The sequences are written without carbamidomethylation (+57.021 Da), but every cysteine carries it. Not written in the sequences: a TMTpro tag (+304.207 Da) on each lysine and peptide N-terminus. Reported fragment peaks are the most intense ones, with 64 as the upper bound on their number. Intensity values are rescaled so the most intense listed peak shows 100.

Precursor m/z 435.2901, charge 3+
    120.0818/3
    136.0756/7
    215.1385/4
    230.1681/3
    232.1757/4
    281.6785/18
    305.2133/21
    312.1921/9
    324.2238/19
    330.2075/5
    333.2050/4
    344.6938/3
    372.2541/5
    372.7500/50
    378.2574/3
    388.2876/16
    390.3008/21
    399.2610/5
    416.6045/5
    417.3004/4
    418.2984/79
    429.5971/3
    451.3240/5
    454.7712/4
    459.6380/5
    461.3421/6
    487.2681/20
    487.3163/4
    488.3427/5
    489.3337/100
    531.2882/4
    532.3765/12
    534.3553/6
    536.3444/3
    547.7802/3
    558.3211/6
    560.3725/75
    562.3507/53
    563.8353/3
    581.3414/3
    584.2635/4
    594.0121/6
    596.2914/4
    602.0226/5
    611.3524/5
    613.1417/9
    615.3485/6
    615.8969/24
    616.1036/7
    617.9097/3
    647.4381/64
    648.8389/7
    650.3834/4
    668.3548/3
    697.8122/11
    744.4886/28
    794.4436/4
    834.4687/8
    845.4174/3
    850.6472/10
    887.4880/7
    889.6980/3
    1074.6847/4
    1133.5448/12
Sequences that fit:
1) AAIPVPK (0.50)
Neutral mass: 1302.848 Da
Assignments: cleaved tag at 305.2133, y3(2+) at 324.2238, y4(2+) at 372.7500, y1 at 451.3240, a3 at 532.3765, b3 at 560.3725, y3 at 647.4381, y4 at 744.4886

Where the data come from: organism=Homo sapiens. Sample details: run type: fraction series; material: spinal cord tissue; extract: high-pH reversed-phase peptide fraction; fraction: 28. Proteins were proteolysed with trypsin. Spectra from Orbitrap Astral, fragmentation method HCD.